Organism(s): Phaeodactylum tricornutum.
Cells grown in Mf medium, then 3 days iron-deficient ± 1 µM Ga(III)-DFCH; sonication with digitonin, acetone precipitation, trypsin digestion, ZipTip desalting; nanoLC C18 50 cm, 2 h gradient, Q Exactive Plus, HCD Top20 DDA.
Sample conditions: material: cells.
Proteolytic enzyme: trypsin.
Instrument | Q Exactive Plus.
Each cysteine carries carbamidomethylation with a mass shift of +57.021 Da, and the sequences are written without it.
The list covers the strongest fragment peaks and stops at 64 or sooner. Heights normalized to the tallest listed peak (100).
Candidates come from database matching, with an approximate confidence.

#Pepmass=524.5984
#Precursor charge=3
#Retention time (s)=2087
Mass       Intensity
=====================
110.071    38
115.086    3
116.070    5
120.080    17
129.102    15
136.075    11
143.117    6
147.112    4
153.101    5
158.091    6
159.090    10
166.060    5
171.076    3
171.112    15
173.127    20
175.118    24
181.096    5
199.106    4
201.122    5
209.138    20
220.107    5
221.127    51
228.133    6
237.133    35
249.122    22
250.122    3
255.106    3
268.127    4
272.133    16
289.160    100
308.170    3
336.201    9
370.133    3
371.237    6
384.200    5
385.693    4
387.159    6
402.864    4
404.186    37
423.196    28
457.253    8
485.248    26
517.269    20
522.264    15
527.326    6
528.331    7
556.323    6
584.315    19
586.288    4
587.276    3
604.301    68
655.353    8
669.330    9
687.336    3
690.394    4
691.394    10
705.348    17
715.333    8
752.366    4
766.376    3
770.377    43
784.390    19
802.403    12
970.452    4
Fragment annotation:
- 175.118: y1 +R
- 289.160: y2 +N
- 404.186: y3 +D
- 517.269: y4 +I
- 604.301: y5 +S
- 705.348: y6 +T
- 802.403: y7 +P
- 249.122: b2 +TF
- 485.248: b4 +VH
- 584.315: b5 +V
- 655.353: b6 +A
- 770.377: b7 +D
- 385.693: b7^2
- 158.091: y1-17
- 272.133: y2-17
- 387.159: y3-17
- 586.288: y5-18
- 587.276: y5-17
- 687.336: y6-18
- 784.390: y7-18
- 970.452: y9-18
- 752.366: b7-18
- 221.127: a2
- 457.253: a4
- 556.323: a5
- 143.117: VA-28 internal
- 171.112: VA internal
- 173.127: SI-28 internal
- 181.096: PT-18 internal
- 199.106: PT internal
- 201.122: SI internal
- 209.138: VH-28 internal
- 237.133: VH internal
- 308.170: HVA internal
- 336.201: VHV internal
- 384.200: FVH internal
- 423.196: HVAD internal
- 110.071: immonium H
- 120.080: immonium F
Interpretation: TFVHVADPTSIDNR
P(correct): 99%
Monoisotopic mass: 1570.7740 Da
Mass error: -0.4 ppm
Matched intensity: 82%
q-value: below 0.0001
Protein match: Uncharacterized protein (PHATR_46710, B5Y3J4)
Residues: 174-187
Neutral mass: 1570.773 Da
Order taken from the database: T1-F2, V3-H4